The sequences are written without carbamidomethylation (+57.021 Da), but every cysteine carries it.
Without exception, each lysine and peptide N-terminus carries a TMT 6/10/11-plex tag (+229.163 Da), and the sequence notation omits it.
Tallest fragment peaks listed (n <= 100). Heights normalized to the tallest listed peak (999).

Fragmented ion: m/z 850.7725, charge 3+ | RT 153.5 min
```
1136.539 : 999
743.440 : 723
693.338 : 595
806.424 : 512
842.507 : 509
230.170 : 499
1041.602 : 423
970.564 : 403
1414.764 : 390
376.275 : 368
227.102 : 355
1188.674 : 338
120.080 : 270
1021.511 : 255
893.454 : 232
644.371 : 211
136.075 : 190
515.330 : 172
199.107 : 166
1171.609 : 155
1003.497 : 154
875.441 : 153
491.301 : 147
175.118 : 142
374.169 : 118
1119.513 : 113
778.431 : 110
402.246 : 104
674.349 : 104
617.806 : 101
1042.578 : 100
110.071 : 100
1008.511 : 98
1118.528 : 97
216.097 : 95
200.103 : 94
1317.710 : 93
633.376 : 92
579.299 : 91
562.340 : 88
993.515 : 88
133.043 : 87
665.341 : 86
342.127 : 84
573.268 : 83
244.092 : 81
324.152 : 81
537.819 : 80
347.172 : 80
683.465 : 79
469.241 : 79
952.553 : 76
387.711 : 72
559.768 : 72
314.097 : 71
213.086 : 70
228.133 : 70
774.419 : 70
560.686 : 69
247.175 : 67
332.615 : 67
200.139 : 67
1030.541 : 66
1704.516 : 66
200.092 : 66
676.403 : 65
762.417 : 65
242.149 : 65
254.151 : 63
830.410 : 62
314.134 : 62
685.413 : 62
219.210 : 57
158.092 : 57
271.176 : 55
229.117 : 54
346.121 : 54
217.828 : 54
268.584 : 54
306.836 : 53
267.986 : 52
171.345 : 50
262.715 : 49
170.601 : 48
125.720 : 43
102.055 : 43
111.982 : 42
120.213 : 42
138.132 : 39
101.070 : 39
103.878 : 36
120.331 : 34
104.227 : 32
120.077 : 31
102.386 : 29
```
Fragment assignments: 175.12 is y1 +R, 402.25 is y3 +NL, 515.33 is y4 +L, 644.37 is y5 +E, 743.44 is y6 +V, 842.51 is y7 +V, 970.56 is y8 +Q, 1041.60 is y9 +A, 1188.67 is y10 +F, 1317.71 is y11 +E, 1414.76 is y12 +P, 579.30 is b3 +DFS, 693.34 is b4 +N, 806.42 is b5 +L, 893.45 is b6 +S, 1021.51 is b7 +Q, 1136.54 is b8 +D, 158.09 is y1-NH3, 271.18 is y2-NH3, 952.55 is y8-H2O, 875.44 is b6-H2O, 1003.50 is b7-H2O, 1118.53 is b8-H2O, 1119.51 is b8-NH3, 665.34 is a4, 778.43 is a5, 993.52 is a7, 199.11 is internal-PE-CO, 200.10 is internal-AQ, 200.14 is internal-NL-CO, 213.09 is internal-DP, 216.10 is internal-SQ, 227.10 is internal-PE, 228.13 is internal-NL, 229.12 is internal-VE, 244.09 is internal-QD, 342.13 is internal-DPE, 347.17 is internal-FAQ, 374.17 is internal-PEF, 573.27 is internal-PEFAQ, 101.07 is imm(Q), 102.06 is imm(E), 120.08 is imm(F), 230.17 is intact tag
Sequence: DFSNLSQDPEFAQVVELNLR
How sure: secure
Mods: only the fixed ones
Protein's organism: Felis catus
Order not shown by the fragments: D1-S3, N18-L19

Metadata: The sample under study is from Felis catus. Conditions of this sample: material: kidney cortex. Protease used: trypsin. Acquisition instrument: Orbitrap Fusion Lumos.